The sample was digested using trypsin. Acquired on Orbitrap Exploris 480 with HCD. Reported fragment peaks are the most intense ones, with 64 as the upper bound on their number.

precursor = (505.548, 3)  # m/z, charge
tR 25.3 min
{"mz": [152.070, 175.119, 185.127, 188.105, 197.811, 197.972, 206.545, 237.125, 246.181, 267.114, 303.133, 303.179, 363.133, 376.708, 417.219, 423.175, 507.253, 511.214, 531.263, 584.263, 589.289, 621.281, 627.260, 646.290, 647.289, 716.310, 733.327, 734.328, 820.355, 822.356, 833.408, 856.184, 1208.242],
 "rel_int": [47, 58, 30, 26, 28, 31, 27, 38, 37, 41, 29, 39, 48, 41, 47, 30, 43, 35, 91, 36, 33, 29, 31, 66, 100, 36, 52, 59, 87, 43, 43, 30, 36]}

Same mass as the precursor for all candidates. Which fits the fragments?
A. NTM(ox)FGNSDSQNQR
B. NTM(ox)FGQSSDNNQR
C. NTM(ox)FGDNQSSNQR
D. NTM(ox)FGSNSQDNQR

Option B.

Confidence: 0.99
Fragment ions:
* 175.119 = y1+
* 303.179 = y2+
* 417.219 = y3+
* 531.263 = y4+
* 646.290 = y5+
* 733.327 = y6+
* 820.355 = y7+
* 363.133 = b3+
* 188.105 = a2+